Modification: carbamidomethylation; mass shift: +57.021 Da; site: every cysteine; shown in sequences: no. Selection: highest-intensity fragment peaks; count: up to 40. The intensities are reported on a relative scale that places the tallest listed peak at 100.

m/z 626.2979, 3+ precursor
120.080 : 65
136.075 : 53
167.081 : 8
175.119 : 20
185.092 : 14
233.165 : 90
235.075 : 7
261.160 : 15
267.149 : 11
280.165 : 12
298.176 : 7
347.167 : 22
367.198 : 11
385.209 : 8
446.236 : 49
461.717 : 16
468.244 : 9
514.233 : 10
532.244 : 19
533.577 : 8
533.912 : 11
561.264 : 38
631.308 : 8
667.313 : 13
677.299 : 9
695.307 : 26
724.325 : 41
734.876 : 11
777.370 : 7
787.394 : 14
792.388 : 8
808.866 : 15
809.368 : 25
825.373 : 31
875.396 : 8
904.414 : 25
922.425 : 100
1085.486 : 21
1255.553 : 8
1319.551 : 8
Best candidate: FIPSLSM(+15.99)YPTYDVGDR
Confidence: 99%
Could also be: none
Modified residues: oxidation on M7; Theoretical neutral mass: 1875.8713 Da; Error: +0.3 ppm; Bond coverage: 10 of 15; Observed mass: 1875.872 Da; Order not shown by the fragments: F1-I2, P3-L5, S6-M7, G14-D15
Fragment matches: 120.080 Imm-F, 136.075 Imm-Y, 167.081 internal PS-H2O, 175.119 y1, 185.092 internal PS, 233.165 a2, 235.075 internal SM(+15.99), 261.160 b2, 280.165 internal IPS-H2O, 298.176 internal IPS, 347.167 y3, 385.209 internal PSLS, 446.236 y4, 461.717 y8++, 532.244 internal PSLSM(+15.99), 561.264 y5, 695.307 internal PSLSM(+15.99)Y, 724.325 y6, 792.388 b7, 808.866 y14++, 809.368 y14++ iso1, 825.373 y7, 904.414 y8-H2O, 922.425 y8, 1085.486 y9, 1255.553 y11-CH4SO, 1319.551 y11

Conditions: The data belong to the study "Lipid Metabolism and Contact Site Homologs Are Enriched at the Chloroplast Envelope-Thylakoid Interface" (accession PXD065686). The analysed material came from Lathyrus oleraceus. Experimental condition: material: chloroplast membrane fraction; extract: sucrose gradient membrane fraction, in-gel tryptic digest. Protease used: trypsin. Spectra were acquired on Orbitrap Eclipse.